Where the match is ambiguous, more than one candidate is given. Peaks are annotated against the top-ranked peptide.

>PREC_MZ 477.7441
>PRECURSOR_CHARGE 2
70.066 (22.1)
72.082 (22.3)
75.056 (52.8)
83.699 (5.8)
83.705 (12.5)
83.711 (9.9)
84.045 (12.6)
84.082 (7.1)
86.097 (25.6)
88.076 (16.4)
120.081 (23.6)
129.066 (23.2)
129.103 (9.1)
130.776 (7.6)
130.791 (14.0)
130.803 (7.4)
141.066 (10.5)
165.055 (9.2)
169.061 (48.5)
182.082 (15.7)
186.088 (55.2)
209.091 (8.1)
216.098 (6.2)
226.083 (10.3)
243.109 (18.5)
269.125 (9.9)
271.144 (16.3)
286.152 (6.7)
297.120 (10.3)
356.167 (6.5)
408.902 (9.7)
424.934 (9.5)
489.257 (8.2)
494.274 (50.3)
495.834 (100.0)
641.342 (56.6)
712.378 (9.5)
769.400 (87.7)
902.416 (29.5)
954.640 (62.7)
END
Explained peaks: y1 +Y (182.082), y4 +GRV (494.274), y5 +F (641.342), y6 +A (712.378), y7 +G (769.400), b2 +GQ (186.088), b3 +G (243.109), b2-17 (169.061), b3-17 (226.083), b4-17 (297.120), internal-GA (129.066), immonium V (72.082), immonium Q-17 (84.045), immonium F (120.081)
Hits:
1) GQGAFGRVY (0.99)
PTMs: none | Elemental formula: C43H63N13O12 | Calculated monoisotopic mass: 953.4719 Da | Error: +1.8 ppm | Explained intensity: 48% | Precursor neutral mass: 953.474 Da | Order not shown by the fragments: G1-Q2, G6-V8

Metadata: Sample source (organism): Homo sapiens. Sample conditions: material: leukemic blasts; clinical group: acute myeloid leukemia; extract: MHC class I peptides. No digest: the peptides were measured without adding a protease. The mass spectrometer used for acquisition was Q Exactive HF.